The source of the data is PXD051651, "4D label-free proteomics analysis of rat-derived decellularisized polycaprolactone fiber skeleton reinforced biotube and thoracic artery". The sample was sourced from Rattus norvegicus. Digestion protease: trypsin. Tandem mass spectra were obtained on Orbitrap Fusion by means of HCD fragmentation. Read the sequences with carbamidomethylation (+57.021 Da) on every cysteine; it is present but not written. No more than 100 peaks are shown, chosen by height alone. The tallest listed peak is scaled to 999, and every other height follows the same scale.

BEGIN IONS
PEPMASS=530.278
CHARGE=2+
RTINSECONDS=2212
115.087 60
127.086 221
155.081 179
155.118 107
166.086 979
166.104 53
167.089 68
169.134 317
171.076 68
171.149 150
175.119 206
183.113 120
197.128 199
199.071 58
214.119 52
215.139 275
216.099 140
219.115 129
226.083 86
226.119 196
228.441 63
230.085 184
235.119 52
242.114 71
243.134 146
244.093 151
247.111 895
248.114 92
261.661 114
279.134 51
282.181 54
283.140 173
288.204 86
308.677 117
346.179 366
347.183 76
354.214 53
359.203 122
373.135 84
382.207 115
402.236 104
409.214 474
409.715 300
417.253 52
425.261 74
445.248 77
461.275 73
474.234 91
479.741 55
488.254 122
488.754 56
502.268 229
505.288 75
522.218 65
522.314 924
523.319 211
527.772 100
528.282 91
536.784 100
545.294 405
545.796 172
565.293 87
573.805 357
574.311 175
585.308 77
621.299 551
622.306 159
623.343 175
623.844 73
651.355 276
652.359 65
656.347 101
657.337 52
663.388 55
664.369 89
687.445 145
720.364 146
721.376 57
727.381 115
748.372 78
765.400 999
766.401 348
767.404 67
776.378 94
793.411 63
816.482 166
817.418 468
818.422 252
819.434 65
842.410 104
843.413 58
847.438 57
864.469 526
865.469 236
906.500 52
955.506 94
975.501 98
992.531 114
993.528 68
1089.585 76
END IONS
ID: LEPVFDSPR
Est. probability: 99%
Other contenders: none
Modifications: none; Cleavages seen: 6 of 8; From protein: Sad1 and UNC84 domain containing 1 (Sun1, A0A8I6A5F2); Protein's organism: Rattus norvegicus; Precursor neutral mass: 1058.541 Da
Peak identities:
175.119 y1
359.203 y3
474.234 y4
621.299 y5
720.364 y6
817.418 y7
409.214 y7^2+
243.134 b2
215.139 a2
409.715 y7^2+ iso1
622.306 y5 iso1
818.422 y7 iso1